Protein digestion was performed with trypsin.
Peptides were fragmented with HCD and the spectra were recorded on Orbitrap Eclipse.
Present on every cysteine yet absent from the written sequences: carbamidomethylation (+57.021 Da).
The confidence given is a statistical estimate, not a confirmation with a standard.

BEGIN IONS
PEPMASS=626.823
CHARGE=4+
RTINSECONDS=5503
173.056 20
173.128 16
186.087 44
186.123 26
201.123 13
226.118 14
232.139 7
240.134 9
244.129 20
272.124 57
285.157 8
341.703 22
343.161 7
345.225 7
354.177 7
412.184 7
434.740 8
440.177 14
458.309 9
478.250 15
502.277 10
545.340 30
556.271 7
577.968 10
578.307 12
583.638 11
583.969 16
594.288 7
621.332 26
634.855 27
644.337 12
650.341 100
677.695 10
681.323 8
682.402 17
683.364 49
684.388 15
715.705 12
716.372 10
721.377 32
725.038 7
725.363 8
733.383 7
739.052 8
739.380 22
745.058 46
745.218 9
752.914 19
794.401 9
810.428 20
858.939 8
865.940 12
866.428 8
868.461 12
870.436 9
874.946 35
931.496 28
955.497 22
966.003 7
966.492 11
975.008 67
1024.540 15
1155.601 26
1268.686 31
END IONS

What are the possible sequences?
DGVANVSIEDHVISLSGEHSIIGR
Match probability: 99%

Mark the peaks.
| m/z | ion |
|---|---|
| 173.056 | b2 |
| 173.128 | internal-SI-CO |
| 186.087 | internal-AN |
| 201.123 | internal-SI |
| 232.139 | y2 |
| 244.129 | a3 |
| 272.124 | b3 |
| 285.157 | internal-VAN |
| 341.703 | y6++ |
| 343.161 | b4 |
| 345.225 | y3 |
| 434.740 | y8++ |
| 440.177 | b5-NH3 |
| 458.309 | y4 |
| 478.250 | y9++ |
| 502.277 | y14+++ |
| 545.340 | y5 |
| 556.271 | b6 |
| 578.307 | y11++ |
| 583.638 | y16+++ |
| 583.969 | y16+++ isotope |
| 621.332 | y17+++ |
| 634.855 | y12++ |
| 650.341 | y18+++ |
| 682.402 | y6 |
| 683.364 | y19+++ |
| 684.388 | y13++ |
| 721.377 | y20+++ |
| 745.058 | y21+++ |
| 752.914 | y14++ |
| 810.428 | y15++ |
| 865.940 | y16-H2O++ |
| 866.428 | y16-NH3++ |
| 868.461 | y8 |
| 874.946 | y16++ |
| 931.496 | y17++ |
| 955.497 | y9 |
| 966.003 | y18-H2O++ |
| 966.492 | y18-NH3++ |
| 975.008 | y18++ |
| 1024.540 | y19++ |
| 1155.601 | y11 |
| 1268.686 | y12 |

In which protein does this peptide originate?
Superoxide dismutase [Cu-Zn] (Sod1, A0A8C2MAH9), residues 93 to 116.

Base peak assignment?
m/z 650.341 is due to y18+++, that is, the last 18 residues (SIEDHVISLSGEHSIIGR), charge 3+.